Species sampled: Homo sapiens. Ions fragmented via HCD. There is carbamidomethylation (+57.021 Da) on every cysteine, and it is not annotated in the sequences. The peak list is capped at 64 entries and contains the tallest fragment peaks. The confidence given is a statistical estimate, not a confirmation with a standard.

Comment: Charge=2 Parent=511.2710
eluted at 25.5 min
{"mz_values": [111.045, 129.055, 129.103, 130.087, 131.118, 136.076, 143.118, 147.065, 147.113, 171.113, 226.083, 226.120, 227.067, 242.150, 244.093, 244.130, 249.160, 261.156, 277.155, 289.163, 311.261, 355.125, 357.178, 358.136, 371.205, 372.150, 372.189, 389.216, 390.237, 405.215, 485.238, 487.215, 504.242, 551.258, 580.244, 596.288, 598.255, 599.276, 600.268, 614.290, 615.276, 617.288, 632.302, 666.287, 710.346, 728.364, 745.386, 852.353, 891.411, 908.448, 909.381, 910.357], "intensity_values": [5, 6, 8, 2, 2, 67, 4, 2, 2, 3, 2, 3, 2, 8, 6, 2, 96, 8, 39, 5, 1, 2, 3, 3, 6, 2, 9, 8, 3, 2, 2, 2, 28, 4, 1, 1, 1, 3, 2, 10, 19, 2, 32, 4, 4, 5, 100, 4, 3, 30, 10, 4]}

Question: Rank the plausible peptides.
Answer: {"LYLQDQNK": "99%"}

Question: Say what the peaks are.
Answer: 129.103 = y1-H2O; 130.087 = y1-NH3; 136.076 = imm(Y); 147.113 = y1; 242.150 = internal LQ; 244.093 = internal QD; 244.130 = y2-NH3; 249.160 = a2; 261.156 = y2; 277.155 = b2; 357.178 = internal LQD; 358.136 = internal DQN; 371.205 = y3-H2O; 372.150 = internal QDQ; 372.189 = y3-NH3; 389.216 = y3; 390.237 = b3; 405.215 = internal YLQ; 485.238 = internal LQDQ; 487.215 = y4-NH3; 504.242 = y4; 614.290 = y5-H2O; 615.276 = y5-NH3; 632.302 = y5; 728.364 = y6-NH3; 745.386 = y6; 908.448 = y7

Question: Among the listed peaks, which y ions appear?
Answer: y1, y2, y3, y4, y5, y6 and y7.